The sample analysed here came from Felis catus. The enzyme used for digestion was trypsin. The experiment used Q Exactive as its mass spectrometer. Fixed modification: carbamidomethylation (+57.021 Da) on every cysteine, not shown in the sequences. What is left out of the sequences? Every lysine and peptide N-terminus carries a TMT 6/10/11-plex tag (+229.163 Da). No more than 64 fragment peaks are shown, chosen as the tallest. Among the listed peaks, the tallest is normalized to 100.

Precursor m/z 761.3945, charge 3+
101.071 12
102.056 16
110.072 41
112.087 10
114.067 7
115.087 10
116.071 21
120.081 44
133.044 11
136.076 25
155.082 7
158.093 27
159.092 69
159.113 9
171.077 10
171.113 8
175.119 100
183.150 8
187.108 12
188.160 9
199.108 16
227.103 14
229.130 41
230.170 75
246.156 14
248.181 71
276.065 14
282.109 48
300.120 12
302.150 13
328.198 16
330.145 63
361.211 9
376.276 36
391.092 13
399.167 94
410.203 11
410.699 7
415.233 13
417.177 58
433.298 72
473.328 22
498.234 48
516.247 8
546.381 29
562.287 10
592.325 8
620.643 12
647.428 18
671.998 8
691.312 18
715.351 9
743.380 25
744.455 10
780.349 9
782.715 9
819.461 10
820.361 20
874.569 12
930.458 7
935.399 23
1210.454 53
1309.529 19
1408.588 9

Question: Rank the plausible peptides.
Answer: MSNEEDCDVVINTLGK - highly likely

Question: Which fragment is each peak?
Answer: {"imm(E)": 102.056, "imm(C(cam))": 133.044, "tag ion": 230.170, "b1": 361.211, "y1": 376.276, "DCD internal": 391.092, "y2": 433.298, "y3": 546.381, "b3": 562.287, "y4": 647.428, "b6": 935.399, "b8": 1210.454, "b9": 1309.529, "b10": 1408.588}

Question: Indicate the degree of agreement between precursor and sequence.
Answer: The calculated value is m/z 761.3851, and the resulting error is +12.3 ppm.

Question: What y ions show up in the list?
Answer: y1, y2, y3 and y4.

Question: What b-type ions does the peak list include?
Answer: b1, b3, b6, b8, b9 and b10.